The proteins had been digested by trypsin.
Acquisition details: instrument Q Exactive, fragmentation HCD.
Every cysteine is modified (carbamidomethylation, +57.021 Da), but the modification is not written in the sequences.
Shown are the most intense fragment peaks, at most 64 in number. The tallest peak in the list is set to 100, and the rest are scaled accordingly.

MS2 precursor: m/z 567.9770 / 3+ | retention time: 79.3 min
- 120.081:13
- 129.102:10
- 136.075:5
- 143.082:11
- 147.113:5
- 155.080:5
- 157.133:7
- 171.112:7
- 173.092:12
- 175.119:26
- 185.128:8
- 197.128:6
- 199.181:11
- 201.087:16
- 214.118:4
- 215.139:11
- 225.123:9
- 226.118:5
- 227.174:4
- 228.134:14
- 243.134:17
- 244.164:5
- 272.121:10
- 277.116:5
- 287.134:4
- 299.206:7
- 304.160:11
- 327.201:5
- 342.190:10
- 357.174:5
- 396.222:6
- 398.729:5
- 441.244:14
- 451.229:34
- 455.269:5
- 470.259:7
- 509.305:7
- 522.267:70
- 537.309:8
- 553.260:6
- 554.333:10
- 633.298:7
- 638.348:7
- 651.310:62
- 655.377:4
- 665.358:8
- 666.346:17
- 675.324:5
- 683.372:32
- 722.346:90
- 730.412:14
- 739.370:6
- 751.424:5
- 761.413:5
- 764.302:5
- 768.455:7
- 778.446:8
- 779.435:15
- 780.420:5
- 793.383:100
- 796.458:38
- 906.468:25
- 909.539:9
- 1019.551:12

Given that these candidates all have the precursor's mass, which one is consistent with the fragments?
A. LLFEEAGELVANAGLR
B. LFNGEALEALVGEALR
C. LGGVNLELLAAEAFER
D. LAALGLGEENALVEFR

C, namely LGGVNLELLAAEAFER.

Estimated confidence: 99%
Assigned peaks:
| m/z | ion |
|---|---|
| 175.119 | y1 +R |
| 304.160 | y2 +E |
| 451.229 | y3 +F |
| 226.118 | y3^2+ |
| 522.267 | y4 +A |
| 651.310 | y5 +E |
| 722.346 | y6 +A |
| 793.383 | y7 +A |
| 906.468 | y8 +L |
| 1019.551 | y9 +L |
| 171.112 | b2 +LG |
| 228.134 | b3 +G |
| 327.201 | b4 +V |
| 441.244 | b5 +N |
| 554.333 | b6 +L |
| 683.372 | b7 +E |
| 796.458 | b8 +L |
| 909.539 | b9 +L |
| 287.134 | y2-NH3 |
| 633.298 | y5-H2O |
| 665.358 | b7-H2O |
| 666.346 | b7-NH3 |
| 778.446 | b8-H2O |
| 779.435 | b8-NH3 |
| 299.206 | a4 |
| 655.377 | a7 |
| 768.455 | a8 |
| 143.082 | int AA |
| 157.133 | int LA-CO |
| 173.092 | int AE-CO |
| 185.128 | int LA |
| 199.181 | int LL-CO |
| 201.087 | int AE |
| 214.118 | int VN |
| 215.139 | int LE-CO |
| 225.123 | int LE-H2O |
| 227.174 | int LL |
| 243.134 | int LE |
| 272.121 | int AAE |
| 277.116 | int FE |
| 357.174 | int NLE |
| 470.259 | int NLEL |
| 120.081 | immonium F |